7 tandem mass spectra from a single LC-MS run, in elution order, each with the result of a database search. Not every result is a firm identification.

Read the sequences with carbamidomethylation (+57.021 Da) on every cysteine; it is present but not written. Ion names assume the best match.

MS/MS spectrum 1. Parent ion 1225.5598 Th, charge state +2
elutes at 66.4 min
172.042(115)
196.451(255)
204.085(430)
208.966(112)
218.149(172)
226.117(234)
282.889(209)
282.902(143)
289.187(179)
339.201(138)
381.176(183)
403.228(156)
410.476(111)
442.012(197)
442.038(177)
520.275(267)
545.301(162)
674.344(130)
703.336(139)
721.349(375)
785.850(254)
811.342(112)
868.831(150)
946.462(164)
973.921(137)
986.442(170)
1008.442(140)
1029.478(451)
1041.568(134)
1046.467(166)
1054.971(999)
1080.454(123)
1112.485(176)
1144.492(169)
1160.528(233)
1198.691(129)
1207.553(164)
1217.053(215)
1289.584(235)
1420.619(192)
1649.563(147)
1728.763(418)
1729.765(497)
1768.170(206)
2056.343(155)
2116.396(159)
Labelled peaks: -
Leading candidate: no confident match

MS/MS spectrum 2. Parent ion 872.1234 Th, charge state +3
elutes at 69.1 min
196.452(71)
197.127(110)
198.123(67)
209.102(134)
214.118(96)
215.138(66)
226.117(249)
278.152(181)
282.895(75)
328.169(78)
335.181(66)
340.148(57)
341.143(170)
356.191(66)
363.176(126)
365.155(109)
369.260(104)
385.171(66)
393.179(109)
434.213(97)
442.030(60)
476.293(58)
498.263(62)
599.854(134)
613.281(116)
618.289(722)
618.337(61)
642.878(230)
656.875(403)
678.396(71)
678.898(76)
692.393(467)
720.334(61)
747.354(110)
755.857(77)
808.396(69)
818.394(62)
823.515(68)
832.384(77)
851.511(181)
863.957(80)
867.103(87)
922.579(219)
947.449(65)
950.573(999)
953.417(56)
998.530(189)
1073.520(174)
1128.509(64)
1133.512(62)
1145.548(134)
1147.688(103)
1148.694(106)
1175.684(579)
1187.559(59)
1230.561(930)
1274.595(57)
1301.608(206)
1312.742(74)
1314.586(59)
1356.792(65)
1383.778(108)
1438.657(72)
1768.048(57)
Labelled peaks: -
Leading candidate: no peptide assigned
Part of the spectrum fits: VLRPQVSAVPQHAPGETVEPQDMK, 3+, precursor 871.79. Ions: y2 278.152, b3 369.260, y3 393.179, y5 618.289, b8 851.511, y8 947.449, b9 950.573, y10 1133.512, b11 1175.684, y11 1230.561, y12 1301.608, b12 1312.742, b13 1383.778, y13 1438.657

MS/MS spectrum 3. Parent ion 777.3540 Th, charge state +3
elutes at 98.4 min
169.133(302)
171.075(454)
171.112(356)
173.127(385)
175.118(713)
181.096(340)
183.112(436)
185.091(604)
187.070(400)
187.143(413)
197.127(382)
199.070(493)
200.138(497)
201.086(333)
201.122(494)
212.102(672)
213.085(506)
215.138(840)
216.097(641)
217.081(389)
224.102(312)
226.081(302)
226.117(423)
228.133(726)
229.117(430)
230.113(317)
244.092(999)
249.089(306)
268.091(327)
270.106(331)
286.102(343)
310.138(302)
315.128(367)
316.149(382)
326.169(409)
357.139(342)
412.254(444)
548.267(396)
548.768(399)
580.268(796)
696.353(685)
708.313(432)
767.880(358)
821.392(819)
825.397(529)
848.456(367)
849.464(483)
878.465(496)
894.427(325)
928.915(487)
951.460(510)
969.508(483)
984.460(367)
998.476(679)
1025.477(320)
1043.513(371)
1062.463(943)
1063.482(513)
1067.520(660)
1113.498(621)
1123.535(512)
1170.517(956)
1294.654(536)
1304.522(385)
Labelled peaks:
412.254  y4
894.427  y8
1025.477  y9
928.915  y16++
217.081  b2
200.138  y2-H2O
201.122  y2-NH3
199.070  b2-H2O
286.102  b3-H2O
357.139  b4-H2O
Leading candidate: DTSAVTWEGNLMMHEESPPAK (prob. 0.90)
Backbone bonds with an ion: 5 of 20

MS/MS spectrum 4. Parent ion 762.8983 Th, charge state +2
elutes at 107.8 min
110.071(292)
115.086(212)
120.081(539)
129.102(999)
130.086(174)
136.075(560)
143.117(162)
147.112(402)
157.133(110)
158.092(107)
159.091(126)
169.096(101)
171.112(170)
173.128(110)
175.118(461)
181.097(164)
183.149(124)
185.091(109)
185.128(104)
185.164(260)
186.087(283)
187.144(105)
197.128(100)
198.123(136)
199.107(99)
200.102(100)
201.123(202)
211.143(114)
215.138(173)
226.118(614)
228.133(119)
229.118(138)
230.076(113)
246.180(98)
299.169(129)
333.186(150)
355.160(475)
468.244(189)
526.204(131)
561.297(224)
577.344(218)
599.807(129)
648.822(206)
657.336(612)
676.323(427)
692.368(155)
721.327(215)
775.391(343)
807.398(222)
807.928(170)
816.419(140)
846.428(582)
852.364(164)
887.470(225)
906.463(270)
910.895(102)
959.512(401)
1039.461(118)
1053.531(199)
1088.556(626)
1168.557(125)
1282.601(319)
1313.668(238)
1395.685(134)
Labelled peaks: -
Leading candidate: not identified

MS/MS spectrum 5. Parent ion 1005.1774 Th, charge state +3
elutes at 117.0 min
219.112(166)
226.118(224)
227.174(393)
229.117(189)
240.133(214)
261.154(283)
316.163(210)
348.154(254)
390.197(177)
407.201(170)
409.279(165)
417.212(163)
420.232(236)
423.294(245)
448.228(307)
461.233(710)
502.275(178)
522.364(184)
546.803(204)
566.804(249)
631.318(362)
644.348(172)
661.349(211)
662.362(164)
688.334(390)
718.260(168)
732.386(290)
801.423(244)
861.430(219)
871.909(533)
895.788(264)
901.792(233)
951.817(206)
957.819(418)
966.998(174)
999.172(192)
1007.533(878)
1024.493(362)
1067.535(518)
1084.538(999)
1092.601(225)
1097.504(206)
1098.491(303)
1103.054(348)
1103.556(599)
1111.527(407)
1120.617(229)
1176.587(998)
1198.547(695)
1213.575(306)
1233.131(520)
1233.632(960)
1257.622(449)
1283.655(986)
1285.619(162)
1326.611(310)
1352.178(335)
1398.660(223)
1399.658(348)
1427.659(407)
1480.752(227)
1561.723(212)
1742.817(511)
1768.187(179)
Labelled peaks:
566.804  y10++
966.998  y18++
1067.535  y20++
1103.054  y21++
1176.587  y22++
1233.131  y23++
1283.655  y24++
1352.178  y25++
957.819  y27+++
240.133  b3
448.228  b5
662.362  b7
644.348  b7-H2O
420.232  a5
999.172  parent-H2O+++
407.201  int. PAHT
1103.556  y21++ M+1
1233.632  y23++ M+1
Leading candidate: AAPAHTIFASNTSSLPISDIASSTNRLDR (prob. 0.90)
Backbone bonds with an ion: 10 of 28

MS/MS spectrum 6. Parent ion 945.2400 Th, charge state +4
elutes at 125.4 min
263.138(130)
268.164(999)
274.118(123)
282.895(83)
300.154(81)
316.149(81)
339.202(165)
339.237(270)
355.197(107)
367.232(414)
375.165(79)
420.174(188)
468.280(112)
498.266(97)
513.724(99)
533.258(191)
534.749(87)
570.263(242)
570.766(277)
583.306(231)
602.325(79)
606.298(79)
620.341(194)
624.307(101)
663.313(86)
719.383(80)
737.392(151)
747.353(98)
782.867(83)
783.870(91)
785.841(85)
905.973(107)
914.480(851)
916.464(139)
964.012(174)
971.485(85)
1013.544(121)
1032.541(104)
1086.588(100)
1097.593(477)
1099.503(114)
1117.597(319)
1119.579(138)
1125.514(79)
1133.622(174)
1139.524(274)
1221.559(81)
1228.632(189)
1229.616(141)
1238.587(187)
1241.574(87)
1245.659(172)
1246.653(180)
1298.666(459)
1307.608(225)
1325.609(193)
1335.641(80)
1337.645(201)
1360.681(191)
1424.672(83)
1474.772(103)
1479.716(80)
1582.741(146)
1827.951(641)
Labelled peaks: -
Leading candidate: no reliable match

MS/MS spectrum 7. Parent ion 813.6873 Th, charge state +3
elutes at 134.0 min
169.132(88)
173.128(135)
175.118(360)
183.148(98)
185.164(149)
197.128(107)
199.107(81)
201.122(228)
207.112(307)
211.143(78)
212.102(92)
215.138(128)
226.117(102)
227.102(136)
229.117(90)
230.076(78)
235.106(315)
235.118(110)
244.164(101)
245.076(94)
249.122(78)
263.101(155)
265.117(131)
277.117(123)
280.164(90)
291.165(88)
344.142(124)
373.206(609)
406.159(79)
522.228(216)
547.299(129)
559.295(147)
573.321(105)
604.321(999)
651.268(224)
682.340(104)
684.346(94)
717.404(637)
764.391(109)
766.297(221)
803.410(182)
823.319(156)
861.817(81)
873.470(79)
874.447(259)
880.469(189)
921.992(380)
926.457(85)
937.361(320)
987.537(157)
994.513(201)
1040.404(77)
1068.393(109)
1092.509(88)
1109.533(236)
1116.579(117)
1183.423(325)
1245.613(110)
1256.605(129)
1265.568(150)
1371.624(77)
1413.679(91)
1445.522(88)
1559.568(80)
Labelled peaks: -
Leading candidate: none found

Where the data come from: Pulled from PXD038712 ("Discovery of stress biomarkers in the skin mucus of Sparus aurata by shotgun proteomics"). Sample origin: Sparus aurata. The digestion used trypsin. Spectra from Q Exactive.